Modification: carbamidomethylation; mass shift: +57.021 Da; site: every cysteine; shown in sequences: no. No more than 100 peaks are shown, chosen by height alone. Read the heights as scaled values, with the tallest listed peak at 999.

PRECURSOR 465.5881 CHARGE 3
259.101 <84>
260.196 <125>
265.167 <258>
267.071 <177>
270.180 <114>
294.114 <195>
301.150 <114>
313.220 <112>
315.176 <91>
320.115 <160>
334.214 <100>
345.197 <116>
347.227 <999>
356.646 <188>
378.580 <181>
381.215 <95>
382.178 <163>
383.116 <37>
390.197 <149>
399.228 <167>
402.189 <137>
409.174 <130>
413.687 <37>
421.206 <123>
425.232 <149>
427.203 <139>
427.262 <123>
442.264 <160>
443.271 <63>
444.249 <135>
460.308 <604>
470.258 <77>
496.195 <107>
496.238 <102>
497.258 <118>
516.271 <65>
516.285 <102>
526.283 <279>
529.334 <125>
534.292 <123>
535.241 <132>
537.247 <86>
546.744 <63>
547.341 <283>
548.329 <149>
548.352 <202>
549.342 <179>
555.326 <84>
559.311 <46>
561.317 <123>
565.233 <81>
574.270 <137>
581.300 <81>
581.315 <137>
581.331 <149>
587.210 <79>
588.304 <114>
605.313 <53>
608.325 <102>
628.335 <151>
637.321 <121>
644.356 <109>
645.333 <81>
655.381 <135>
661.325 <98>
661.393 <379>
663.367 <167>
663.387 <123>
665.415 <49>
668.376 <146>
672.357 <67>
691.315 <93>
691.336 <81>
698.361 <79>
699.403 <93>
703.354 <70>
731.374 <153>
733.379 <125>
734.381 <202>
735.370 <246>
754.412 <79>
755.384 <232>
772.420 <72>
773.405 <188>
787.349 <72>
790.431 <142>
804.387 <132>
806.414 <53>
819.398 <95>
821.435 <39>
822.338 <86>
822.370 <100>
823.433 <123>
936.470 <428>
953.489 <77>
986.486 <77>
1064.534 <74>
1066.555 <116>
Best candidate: AKLEYENSLSLK
Est. probability: 99%
Other contenders: none
Calculated mass: 1393.7453 Da; Precursor error: -2.0 ppm; Matched intensity: 35%; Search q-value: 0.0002; Residues whose order the peaks leave open: A1-L3, L11-K12
Annotated peaks: 260.196: y2; 347.227: y3; 460.308: y4; 547.341: y5; 661.393: y6; 790.431: y7; 953.489: y8; 313.220: b3; 442.264: b4; 734.381: b6; 529.334: y5-18; 265.167: y5-18^2+; 644.356: y6-17; 772.420: y7-18; 773.405: y7-17; 936.470: y8-17; 1064.534: y9-18; 425.232: b4-17; 588.304: b5-17; 534.292: int KLEY; 443.271: b4 13C

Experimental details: The sample analysed here came from Flavobacterium johnsoniae. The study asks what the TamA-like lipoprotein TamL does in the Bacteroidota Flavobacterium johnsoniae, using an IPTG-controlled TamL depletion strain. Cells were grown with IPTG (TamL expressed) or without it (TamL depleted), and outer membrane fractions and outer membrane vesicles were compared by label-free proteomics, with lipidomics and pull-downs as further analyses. Peptides were produced with trypsin as the protease. Instrument used: timsTOF Pro.